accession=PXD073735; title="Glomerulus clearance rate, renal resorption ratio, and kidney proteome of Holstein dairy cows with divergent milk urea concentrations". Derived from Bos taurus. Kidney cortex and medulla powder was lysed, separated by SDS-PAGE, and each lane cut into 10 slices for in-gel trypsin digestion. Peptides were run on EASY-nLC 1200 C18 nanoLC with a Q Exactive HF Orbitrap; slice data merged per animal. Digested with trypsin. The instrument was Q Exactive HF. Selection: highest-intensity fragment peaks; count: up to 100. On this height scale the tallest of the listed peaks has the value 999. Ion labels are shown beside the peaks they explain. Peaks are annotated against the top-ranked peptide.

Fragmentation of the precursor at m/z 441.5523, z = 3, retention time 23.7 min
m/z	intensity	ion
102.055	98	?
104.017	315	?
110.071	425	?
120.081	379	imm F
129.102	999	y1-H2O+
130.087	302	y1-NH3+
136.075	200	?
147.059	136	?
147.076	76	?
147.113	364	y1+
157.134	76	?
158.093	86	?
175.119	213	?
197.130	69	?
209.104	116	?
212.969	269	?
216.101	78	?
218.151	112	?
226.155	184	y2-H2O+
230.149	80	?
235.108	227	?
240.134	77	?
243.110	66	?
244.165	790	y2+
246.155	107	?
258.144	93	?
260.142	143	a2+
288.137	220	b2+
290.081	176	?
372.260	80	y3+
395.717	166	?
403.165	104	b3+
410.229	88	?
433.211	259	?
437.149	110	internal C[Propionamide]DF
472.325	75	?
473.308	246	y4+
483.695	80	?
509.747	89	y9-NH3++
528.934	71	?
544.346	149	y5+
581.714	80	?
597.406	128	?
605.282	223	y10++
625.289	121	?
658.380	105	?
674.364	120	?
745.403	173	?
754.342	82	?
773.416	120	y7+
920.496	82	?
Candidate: IC[Propionamide]DFDNATKPK
Confidence in the match: very strong
Mods: propionamide on C2
Molecular formula: C57H91N15O19S
Cleavages seen: 9 of 10
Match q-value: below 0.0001
Neutral mass: 1321.635 Da
Stretches of unproven order: D5-N6